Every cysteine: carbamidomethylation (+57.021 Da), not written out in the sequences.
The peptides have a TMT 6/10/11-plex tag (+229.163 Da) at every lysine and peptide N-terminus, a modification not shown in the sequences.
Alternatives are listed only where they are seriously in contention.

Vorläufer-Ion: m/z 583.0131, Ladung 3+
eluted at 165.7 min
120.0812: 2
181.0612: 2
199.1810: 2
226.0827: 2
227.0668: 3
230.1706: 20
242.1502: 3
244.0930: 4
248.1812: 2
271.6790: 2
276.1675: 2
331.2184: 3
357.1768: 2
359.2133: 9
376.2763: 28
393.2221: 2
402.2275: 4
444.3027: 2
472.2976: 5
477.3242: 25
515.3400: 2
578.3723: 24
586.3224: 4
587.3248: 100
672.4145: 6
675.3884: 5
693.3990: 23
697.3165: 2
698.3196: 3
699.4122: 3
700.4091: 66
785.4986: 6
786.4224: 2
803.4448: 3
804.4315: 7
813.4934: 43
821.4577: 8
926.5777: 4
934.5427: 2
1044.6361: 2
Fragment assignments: y1+ 376.2763; y2+ 477.3242; y3+ 578.3723; y4+ 693.3990; y5+ 821.4577; y6+ 934.5427; b1+ 359.2133; b2+ 472.2976; b3+ 587.3248; b4+ 700.4091; b5+ 813.4934; b6+ 926.5777; y4-H2O+ 675.3884; y5-H2O+ 803.4448; y5-NH3+ 804.4315; y5-H2O++ 402.2275; a1+ 331.2184; a2+ 444.3027; a4+ 672.4145; a5+ 785.4986; int(LQ) 242.1502; int(QD) 244.0930; int(LQD) 357.1768; whole tag 230.1706
Best hit: ELDILLQDTTK
Confidence in the match: confident
Modified residues: only the fixed ones | Calculated mass: 1746.0181 Da | Precursor mass error: -0.3 ppm | Intensity explained: 91% | Bonds covered: 10 of 10 | Organism: Homo sapiens | Neutral mass: 1746.017 Da | Order taken from the database: none

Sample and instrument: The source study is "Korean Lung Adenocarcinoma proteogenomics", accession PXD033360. Sampled organism(s): Homo sapiens. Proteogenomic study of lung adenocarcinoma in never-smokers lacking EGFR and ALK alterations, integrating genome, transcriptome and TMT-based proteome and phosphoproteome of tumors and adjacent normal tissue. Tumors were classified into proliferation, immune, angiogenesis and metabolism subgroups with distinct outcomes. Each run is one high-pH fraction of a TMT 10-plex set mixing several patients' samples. Experimental condition: material: lung tissue; clinical group: never-smoker lung adenocarcinoma without EGFR or ALK alteration; extract: tryptic peptides, high-pH reversed-phase fraction, global proteome; fraction: 15. Digestion enzyme: trypsin. The instrument was Q Exactive, and the fragmentation method was HCD.